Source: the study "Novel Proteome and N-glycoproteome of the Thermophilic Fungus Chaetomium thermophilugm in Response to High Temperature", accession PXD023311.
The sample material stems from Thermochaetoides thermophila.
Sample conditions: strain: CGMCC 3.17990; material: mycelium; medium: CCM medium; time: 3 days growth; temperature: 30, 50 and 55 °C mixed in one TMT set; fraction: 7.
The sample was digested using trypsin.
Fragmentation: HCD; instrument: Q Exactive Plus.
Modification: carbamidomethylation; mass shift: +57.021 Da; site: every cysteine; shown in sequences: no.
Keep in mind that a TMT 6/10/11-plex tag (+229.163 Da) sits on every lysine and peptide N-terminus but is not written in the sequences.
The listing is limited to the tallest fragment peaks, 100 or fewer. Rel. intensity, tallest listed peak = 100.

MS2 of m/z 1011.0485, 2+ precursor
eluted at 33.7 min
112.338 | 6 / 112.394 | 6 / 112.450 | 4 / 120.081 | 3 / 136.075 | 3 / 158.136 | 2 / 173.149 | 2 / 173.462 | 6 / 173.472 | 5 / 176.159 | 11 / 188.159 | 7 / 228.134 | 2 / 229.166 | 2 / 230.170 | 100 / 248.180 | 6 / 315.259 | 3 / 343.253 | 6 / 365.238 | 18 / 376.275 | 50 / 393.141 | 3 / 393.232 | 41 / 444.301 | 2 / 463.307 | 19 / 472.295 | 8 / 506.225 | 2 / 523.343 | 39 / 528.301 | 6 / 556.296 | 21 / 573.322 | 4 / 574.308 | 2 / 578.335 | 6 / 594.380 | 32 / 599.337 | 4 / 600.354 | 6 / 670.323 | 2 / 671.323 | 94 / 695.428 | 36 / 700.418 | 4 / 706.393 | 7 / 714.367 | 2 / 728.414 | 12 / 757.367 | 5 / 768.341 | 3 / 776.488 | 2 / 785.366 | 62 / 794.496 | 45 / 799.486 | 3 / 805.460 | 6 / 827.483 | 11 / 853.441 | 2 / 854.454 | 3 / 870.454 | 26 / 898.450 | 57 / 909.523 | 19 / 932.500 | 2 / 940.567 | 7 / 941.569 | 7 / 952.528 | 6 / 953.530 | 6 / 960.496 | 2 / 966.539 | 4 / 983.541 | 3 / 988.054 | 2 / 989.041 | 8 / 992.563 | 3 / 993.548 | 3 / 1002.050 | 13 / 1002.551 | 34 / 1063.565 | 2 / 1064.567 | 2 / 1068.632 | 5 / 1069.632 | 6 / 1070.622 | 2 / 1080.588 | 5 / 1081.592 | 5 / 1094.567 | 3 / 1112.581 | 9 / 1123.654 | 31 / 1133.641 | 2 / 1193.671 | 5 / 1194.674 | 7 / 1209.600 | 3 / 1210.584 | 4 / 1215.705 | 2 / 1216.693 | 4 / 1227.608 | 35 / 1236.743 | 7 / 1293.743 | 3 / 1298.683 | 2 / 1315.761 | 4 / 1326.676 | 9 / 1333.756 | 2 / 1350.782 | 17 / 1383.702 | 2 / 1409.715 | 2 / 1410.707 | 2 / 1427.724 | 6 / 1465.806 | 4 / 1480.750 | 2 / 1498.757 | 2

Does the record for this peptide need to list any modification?
None.

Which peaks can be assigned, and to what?
376.275: y1 +K
523.343: y2 +F
594.380: y3 +A
695.428: y4 +T
794.496: y5 +V
909.523: y6 +D
1123.654: y8 +IT
1236.743: y9 +I
1350.782: y10 +N
1465.806: y11 +D
393.232: b1 +Y
556.296: b2 +Y
671.323: b3 +D
785.366: b4 +N
898.450: b5 +I
1112.581: b7 +IT
1227.608: b8 +D
1326.676: b9 +V
1427.724: b10 +T
1498.757: b11 +A
776.488: y5-H2O
992.563: y7-H2O
993.548: y7-NH3
1333.756: y10-NH3
768.341: b4-NH3
1094.567: b7-H2O
1209.600: b8-H2O
1210.584: b8-NH3
1409.715: b10-H2O
1410.707: b10-NH3
1480.750: b11-H2O
365.238: a1
528.301: a2
757.367: a4
870.454: a5
1298.683: a9
1002.050: prec-H2O++
228.134: internal NI
393.141: internal YDN
506.225: internal YDNI
120.081: imm(F)
136.075: imm(Y)
230.170: whole tag

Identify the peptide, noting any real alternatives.
1) YYDNIITDVTAFK - 0.99

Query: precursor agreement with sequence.
Compared with the calculated m/z (1011.0534), the error amounts to -4.9 ppm.

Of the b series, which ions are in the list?
b1, b2, b3, b4, b5, b7, b8, b9, b10 and b11.

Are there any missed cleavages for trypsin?
None.

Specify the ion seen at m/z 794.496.
Identity of m/z 794.496: y5 - the last 5 residues (VTAFK), charge 1+.